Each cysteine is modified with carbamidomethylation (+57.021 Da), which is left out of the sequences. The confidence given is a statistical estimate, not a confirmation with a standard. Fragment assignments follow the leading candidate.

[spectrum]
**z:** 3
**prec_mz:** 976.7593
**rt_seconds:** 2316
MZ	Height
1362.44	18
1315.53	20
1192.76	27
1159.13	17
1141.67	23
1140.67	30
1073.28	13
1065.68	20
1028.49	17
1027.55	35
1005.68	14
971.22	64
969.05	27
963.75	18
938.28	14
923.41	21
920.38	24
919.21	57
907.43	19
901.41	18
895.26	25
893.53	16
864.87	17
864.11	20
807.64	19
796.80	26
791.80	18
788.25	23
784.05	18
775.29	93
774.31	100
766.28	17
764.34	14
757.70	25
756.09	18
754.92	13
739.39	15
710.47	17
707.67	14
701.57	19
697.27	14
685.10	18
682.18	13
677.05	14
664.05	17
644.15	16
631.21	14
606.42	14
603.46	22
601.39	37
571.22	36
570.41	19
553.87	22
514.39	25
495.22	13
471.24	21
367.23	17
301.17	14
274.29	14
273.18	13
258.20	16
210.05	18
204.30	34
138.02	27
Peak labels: 204.30 = y(2), 367.23 = y(3), 495.22 = y(4), 739.39 = y(6), 1027.55 = y(9), 514.39 = y(9)^2, 1140.67 = y(10), 757.70 = y(13)^2, 1005.68 = y(18)^2, 919.21 = b(7), 601.39 = b(10)^2, 895.26 = b(15)^2, 606.42 = y(5)-18, 901.41 = b(7)-18, 971.22 = prec-18^3, 920.38 = b(7) 13C, 1028.49 = y(9) 13C, 1141.67 = y(10) 13C
Leading candidate: EECEHAYPGQITQNMLCAGDEKYGK, 99%
Modified residues: only the fixed ones; Elemental formula: C122H186N34O44S3; Protein match: Kallikrein-6 (KLK6, Q92876); Residues: 166-190; Taxon: Homo sapiens; Neutral mass: 2927.256 Da; Order not fixed by the main ion series: E1-Y7, P8-Q10, I11-T12, Q13-M15, C17-G19, D20-E21, G24-K25

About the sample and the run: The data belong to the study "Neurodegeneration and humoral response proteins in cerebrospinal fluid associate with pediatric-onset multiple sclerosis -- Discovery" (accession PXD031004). The sample is from Homo sapiens. Recorded for this sample: material: cerebrospinal fluid; time: first demyelinating attack. Protease for the digest: trypsin. MS used: Orbitrap Fusion. Fragment m/z values are accurate only to about 0.5.